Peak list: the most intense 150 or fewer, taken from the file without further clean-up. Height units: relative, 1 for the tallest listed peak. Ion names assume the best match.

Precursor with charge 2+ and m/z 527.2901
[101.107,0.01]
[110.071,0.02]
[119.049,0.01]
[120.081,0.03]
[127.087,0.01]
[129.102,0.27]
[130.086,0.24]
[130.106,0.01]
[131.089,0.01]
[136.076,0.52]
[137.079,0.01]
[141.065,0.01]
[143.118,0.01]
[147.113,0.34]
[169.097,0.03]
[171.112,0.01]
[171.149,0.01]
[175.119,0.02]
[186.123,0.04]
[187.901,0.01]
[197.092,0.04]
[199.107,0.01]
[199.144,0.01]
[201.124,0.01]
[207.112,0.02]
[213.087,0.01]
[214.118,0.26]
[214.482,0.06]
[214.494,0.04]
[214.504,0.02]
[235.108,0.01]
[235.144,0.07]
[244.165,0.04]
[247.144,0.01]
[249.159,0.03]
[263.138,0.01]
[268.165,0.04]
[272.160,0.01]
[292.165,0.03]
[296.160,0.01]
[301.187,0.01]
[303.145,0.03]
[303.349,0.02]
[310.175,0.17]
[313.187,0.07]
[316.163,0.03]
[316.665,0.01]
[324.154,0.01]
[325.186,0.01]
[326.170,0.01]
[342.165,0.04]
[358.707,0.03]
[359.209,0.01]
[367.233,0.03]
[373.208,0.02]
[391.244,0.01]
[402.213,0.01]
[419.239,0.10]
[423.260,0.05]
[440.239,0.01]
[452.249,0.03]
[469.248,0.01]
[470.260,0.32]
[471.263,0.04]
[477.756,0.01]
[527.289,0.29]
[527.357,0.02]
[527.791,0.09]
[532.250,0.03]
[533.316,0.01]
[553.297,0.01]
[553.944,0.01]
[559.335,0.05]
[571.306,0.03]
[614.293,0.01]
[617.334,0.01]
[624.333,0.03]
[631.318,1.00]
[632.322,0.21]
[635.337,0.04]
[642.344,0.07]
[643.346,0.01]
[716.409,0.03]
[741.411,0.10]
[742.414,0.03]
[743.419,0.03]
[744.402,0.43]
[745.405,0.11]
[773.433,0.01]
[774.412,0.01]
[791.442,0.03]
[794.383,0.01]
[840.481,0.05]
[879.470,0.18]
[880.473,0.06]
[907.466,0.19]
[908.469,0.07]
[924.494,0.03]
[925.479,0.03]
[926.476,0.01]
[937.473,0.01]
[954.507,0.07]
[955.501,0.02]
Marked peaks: 147.113 is y1 +K, 310.175 is y2 +Y, 423.260 is y3 +I, 635.337 is y5 +PD, 791.442 is y6 +R, 954.507 is y7 +Y, 477.756 is y7^2+, 263.138 is b2 +VY, 419.239 is b3 +R, 631.318 is b5 +PD, 316.163 is b5^2+, 744.402 is b6 +I, 907.466 is b7 +Y, 129.102 is y1-H2O, 130.086 is y1-NH3, 292.165 is y2-H2O, 617.334 is y5-H2O, 773.433 is y6-H2O, 774.412 is y6-NH3, 937.473 is y7-NH3, 402.213 is b3-NH3, 614.293 is b5-NH3, 235.144 is a2, 391.244 is a3, 716.409 is a6, 879.470 is a7, 527.289 is prec^2+, 213.087 is PD internal, 326.170 is PDI internal, 532.250 is YRPD internal, 101.107 is imm K, 136.076 is imm Y, 130.106 is y1-H2O 13C, 131.089 is y1-NH3 13C, 137.079 is imm Y 13C, 316.665 is b5^2+ 13C, 527.791 is prec^2+ 13C, 632.322 is b5 13C, 745.405 is b6 13C, 880.473 is a7 13C, 908.469 is b7 13C
Potential peptides:
* VYRPDIYK 99%
Modified residues: none
Elemental formula: C50H76N12O13
Matched intensity: 71%
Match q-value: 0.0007
Precursor neutral mass: 1052.566 Da
Order not shown by the fragments: P4-D5

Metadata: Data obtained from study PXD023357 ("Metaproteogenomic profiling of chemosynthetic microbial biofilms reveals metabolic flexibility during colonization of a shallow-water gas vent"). Conditions of this sample: organism: microbial mat metagenome (Epsilon- and Gammaproteobacteria); material: filamentous microbial biofilm; setting: shallow-water marine gas vent, about 3 m depth; extract: total protein, Laemmli buffer and urea, in-gel trypsin digest; method: label-free nanoLC-MS/MS, C18, Q Exactive HF, data-dependent acquisition. Proteins were digested with trypsin.